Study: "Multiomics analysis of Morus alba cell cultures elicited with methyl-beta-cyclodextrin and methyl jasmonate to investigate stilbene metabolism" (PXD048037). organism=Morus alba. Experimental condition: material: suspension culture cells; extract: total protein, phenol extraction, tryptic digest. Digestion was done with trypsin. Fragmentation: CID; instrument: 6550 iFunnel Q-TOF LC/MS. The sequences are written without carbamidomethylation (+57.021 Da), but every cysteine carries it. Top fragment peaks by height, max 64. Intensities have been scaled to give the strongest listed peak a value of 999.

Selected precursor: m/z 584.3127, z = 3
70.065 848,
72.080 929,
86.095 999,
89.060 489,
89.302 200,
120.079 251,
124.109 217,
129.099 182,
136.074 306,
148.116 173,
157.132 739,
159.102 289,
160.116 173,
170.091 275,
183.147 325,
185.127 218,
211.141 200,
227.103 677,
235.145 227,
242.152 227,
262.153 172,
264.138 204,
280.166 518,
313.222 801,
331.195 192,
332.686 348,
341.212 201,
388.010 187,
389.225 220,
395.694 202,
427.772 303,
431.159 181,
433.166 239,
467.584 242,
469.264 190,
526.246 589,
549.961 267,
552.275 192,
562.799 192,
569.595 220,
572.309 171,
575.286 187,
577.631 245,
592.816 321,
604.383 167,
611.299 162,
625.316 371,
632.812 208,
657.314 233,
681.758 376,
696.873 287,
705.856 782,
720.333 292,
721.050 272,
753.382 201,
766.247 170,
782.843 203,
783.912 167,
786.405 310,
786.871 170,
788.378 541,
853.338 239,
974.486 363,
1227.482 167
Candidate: AIGVPEPLSVYVDTYK - 0.99
Modified residues: none
Elemental formula: C82H127N17O25
Monoisotopic mass: 1749.9189 Da
Mass error: -1.5 ppm
Cleavages seen: 8 of 15
Peak identities:
70.065 848 immonium P,
72.080 929 immonium V,
86.095 999 immonium L/I,
89.060 489 ?,
89.302 200 ?,
120.079 251 ?,
124.109 217 ?,
129.099 182 ?,
136.074 306 immonium Y,
148.116 173 ?,
157.132 739 a2,
159.102 289 ?,
160.116 173 ?,
170.091 275 ?,
183.147 325 ?,
185.127 218 b2,
211.141 200 ?,
227.103 677 ?,
235.145 227 ?,
242.152 227 b3,
262.153 172 ?,
264.138 204 ?,
280.166 518 ?,
313.222 801 a4,
331.195 192 ?,
332.686 348 ?,
341.212 201 b4,
388.010 187 ?,
389.225 220 ?,
395.694 202 ?,
427.772 303 ?,
431.159 181 ?,
433.166 239 ?,
467.584 242 ?,
469.264 190 ?,
526.246 589 y4,
549.961 267 ?,
552.275 192 ?,
562.799 192 ?,
569.595 220 ?,
572.309 171 ?,
575.286 187 ?,
577.631 245 ?,
592.816 321 y10^2+,
604.383 167 ?,
611.299 162 ?,
625.316 371 y5,
632.812 208 ?,
657.314 233 ?,
681.758 376 ?,
696.873 287 ?,
705.856 782 y12^2+,
720.333 292 ?,
721.050 272 ?,
753.382 201 ?,
766.247 170 ?,
782.843 203 ?,
783.912 167 y14^2+,
786.405 310 ?,
786.871 170 ?,
788.378 541 y6,
853.338 239 ?,
974.486 363 y8,
1227.482 167 ?